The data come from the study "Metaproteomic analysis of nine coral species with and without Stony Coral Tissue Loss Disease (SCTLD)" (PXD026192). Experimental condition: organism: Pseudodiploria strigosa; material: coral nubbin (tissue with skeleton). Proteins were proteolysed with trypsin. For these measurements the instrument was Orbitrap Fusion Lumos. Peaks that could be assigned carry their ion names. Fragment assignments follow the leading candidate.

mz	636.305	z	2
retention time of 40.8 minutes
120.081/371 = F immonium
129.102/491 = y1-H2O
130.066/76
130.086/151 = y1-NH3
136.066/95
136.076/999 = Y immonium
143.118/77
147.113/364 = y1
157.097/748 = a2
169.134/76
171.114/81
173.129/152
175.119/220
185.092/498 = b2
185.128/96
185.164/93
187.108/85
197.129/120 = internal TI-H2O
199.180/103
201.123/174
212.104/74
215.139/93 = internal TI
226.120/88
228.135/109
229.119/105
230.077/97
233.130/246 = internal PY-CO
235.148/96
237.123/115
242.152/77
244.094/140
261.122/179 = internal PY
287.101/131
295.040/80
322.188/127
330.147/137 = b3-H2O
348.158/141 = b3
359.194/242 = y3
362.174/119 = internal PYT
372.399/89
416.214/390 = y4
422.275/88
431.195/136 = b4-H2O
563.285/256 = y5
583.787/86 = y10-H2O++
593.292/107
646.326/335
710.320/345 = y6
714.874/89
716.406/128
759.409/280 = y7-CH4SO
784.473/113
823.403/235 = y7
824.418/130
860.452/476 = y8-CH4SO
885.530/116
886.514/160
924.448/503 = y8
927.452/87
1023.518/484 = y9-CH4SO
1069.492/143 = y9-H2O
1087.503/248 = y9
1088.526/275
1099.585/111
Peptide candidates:
- SPYTIM(ox)FGPDK - 99%
Monoisotopic mass: 1270.5904 Da
Observed mass: 1270.595 Da